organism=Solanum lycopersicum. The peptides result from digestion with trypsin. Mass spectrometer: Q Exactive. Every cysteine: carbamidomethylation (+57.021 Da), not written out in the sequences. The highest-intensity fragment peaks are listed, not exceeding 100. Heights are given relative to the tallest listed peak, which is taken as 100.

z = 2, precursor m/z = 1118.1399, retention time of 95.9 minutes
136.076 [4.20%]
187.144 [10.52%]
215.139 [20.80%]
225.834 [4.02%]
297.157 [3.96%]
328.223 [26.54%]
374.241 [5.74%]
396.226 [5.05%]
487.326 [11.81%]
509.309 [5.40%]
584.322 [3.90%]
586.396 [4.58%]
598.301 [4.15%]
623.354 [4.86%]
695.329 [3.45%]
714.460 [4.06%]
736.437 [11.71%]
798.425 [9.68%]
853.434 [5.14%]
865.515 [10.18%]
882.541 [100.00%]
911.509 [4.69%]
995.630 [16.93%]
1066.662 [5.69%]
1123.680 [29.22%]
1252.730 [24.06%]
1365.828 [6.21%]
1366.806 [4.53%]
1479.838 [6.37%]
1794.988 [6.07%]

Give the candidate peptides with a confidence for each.
TILLSNNNLEGAIPAQVLNLK
How sure: 99%
Could also be: none close

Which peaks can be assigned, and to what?
187.14 a2; 215.14 b2; 297.16 internal PAQ; 328.22 b3; 374.24 y3; 396.23 internal PAQV; 487.33 y4; 509.31 internal PAQVL; 586.40 y5; 623.35 internal PAQVLN; 714.46 y6; 853.43 b8-17; 865.52 y8-17; 882.54 y8; 995.63 y9; 1066.66 y10; 1123.68 y11; 1252.73 y12; 1365.83 y13; 1479.84 y14; 1794.99 y17

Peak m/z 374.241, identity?
At m/z 374.241: y3, corresponding to the last 3 residues (NLK), charge 1+.

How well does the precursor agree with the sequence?
Theoretical m/z = 1118.1390, thus error = +0.8 ppm.

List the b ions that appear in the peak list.
b2 and b3.

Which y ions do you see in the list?
y3, y4, y5, y6, y8, y9, y10, y11, y12, y13, y14 and y17.